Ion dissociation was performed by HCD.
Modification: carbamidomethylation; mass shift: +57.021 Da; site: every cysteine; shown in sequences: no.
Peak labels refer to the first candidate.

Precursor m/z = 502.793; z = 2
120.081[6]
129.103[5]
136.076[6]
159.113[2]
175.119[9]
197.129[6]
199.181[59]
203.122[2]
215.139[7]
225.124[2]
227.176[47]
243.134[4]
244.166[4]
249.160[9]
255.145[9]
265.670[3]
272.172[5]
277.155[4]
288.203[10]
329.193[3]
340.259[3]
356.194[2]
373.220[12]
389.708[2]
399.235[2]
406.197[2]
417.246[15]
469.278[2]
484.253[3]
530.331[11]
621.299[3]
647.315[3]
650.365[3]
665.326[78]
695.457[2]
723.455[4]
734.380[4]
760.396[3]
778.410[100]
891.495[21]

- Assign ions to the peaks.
  y1 at 175.119; y2 at 272.172; y3 at 373.220; y5 at 665.326; y6 at 778.410; y6++ at 389.708; y7 at 891.495; b2 at 227.176; b3 at 340.259; y2-NH3 at 255.145; y3-NH3 at 356.194; y4-H2O at 484.253; y5-H2O at 647.315; y6-H2O at 760.396; a2 at 199.181; internal IY-CO at 249.160; internal IY at 277.155; internal IYE at 406.197; imm. Y at 136.076

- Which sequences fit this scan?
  {"ILIYETPR": "99%"}

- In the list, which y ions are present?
  y1, y2, y3, y5, y6 and y7.

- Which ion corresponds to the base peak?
  You are looking at y6 at m/z 778.410, which corresponds to the last 6 residues (IYETPR), charge 1+.

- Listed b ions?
  b2 and b3.